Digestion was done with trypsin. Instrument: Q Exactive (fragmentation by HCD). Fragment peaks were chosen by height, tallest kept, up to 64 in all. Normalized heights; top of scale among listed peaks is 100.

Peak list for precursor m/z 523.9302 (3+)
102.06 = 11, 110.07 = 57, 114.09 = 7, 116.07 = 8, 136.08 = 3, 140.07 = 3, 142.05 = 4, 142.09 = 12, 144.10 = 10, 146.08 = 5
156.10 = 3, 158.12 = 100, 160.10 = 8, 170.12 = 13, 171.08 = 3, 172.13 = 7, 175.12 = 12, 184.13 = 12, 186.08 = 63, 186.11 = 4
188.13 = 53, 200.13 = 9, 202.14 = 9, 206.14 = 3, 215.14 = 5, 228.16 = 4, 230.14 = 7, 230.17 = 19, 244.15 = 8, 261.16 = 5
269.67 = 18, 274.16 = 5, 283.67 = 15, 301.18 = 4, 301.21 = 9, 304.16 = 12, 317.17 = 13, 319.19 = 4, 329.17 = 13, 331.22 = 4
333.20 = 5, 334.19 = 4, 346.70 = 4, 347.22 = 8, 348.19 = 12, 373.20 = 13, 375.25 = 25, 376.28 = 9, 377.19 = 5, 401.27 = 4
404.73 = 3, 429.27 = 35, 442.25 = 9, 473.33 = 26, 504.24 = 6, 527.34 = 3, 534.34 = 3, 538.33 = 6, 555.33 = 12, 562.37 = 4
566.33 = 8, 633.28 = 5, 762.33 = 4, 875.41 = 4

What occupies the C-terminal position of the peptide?
That is arginine (R).

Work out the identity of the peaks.
ion	m/z
immonium E	102.06
immonium H	110.07
y1	175.12
cleaved tag	230.17
b3^2+	283.67
b1	301.21
y2	304.16
b4^2+	348.19
a2	401.27
b5^2+	404.73
b2	429.27
y4	504.24
a3	538.33
b3	566.33
y5	633.28
y6	762.33
y7	875.41

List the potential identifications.
(tmt)-AQHELEEAEER (secure, 99%)

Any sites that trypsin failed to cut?
None present.